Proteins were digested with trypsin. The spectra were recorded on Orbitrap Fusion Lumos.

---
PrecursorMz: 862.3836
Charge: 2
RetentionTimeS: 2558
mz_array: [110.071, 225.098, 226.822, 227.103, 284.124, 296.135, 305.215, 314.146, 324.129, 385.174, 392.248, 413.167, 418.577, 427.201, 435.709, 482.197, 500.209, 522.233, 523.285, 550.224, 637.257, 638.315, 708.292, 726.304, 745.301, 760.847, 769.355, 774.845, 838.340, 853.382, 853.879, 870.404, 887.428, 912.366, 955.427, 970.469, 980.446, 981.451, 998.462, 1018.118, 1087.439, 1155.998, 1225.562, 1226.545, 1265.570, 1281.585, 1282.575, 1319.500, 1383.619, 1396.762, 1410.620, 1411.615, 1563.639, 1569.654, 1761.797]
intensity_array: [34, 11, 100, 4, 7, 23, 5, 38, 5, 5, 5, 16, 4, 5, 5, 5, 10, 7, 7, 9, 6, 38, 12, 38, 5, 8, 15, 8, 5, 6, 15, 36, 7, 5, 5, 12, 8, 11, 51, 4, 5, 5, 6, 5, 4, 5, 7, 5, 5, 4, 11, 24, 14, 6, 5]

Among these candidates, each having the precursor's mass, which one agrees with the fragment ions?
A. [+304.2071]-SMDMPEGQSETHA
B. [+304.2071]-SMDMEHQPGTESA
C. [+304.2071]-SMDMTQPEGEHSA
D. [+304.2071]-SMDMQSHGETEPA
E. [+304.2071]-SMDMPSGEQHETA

Choice C ([+304.2071]-SMDMTQPEGEHSA). b and y ions matched: 5 for A, 5 for B, 11 for C, 5 for D and 5 for E.

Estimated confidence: confident
Assignments: 998.462 b6, 638.315 b3, 726.304 y7, 314.146 y3, 870.404 b5, 110.071 imm(H), 296.135 y3-H2O, 413.167 internal PEGE, 853.879 precursor-NH3++, 769.355 b4, 708.292 y7-H2O, 970.469 a6, 1410.620 b10, 225.098 internal HS, 500.209 y5, 550.224 internal PEGEH, 980.446 b6-H2O, 284.124 internal PEG, 523.285 b2, 637.257 internal PEGEHS, 853.382 precursor-H2O++, 482.197 y5-H2O, 392.248 b1, 305.215 cleaved tag, 324.129 internal GEH, 1281.585 b9, 227.103 internal PE